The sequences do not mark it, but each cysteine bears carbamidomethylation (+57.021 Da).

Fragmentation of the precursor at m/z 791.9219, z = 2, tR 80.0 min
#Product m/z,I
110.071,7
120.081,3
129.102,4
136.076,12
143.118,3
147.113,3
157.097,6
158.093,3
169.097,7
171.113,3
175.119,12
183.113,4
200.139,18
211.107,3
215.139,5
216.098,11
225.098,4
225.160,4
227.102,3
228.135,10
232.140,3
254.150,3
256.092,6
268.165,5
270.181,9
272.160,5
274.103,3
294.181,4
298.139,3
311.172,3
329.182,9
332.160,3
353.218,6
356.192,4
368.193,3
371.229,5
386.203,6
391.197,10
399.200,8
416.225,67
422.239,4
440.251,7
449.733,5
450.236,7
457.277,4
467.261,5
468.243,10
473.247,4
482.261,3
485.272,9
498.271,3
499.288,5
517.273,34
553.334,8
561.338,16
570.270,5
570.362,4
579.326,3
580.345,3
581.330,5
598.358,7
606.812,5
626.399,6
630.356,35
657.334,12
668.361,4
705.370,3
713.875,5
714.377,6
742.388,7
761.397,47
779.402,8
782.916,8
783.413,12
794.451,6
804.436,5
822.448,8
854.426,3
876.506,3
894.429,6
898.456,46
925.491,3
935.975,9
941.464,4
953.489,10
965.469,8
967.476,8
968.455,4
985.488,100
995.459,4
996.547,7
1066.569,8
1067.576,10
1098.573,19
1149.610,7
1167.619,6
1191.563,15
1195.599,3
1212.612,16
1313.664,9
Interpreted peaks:
* 110.071 = imm(H)
* 129.102 = a2
* 143.118 = internal GL-CO
* 157.097 = b2
* 158.093 = y1-NH3
* 171.113 = internal GL
* 175.119 = y1
* 200.139 = internal NI-CO
* 215.139 = internal LT
* 216.098 = internal TN
* 225.098 = internal SH
* 228.135 = internal NI
* 232.140 = y2
* 254.150 = internal GLT-H2O
* 270.181 = b3
* 272.160 = internal GLT
* 311.172 = internal LTN-H2O
* 329.182 = internal LTN
* 353.218 = b4-H2O
* 371.229 = b4
* 386.203 = internal GLTN
* 399.200 = y4-NH3
* 416.225 = y4
* 449.733 = y8 2+
* 457.277 = a5
* 467.261 = b5-H2O
* 468.243 = b5-NH3
* 485.272 = b5
* 517.273 = y5
* 570.362 = a6
* 580.345 = b6-H2O
* 581.330 = b6-NH3
* 598.358 = b6
* 606.812 = y11 2+
* 630.356 = y6
* 657.334 = y12 2+
* 668.361 = b7-NH3
* 705.370 = y13-NH3 2+
* 713.875 = y13 2+
* 714.377 = y13 2+ iso1
* 742.388 = y14 2+
* 761.397 = y7
* 782.916 = precursor-H2O 2+
* 783.413 = precursor-NH3 2+
* 794.451 = a8
* 804.436 = b8-H2O
* 822.448 = b8
* 898.456 = y8
* 925.491 = a9
* 953.489 = b9
* 967.476 = y9-H2O
* 968.455 = y9-NH3
* 985.488 = y9
* 1066.569 = b10
* 1067.576 = b10 iso1
* 1098.573 = y10
* 1149.610 = b11-H2O
* 1167.619 = b11
* 1195.599 = y11-NH3
* 1212.612 = y11
* 1313.664 = y12
Leading candidate: VGLTNISHMLTPSGR
Certainty: very high
Lower-ranked matches: n/a
Elemental formula: C67H115N21O21S | Monoisotopic mass: 1581.8297 Da | Mass error: -0.3 ppm | Intensity explained: 76% | Backbone bonds with an ion: 13 of 14 | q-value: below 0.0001 | Neutral mass: 1581.829 Da | Order not shown by the fragments: P12-S13

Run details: The specimen is from Dicentrarchus labrax. Sample conditions: material: liver; time: 85 days of feeding. Protein digestion was performed with trypsin. MS/MS acquired on Q Exactive.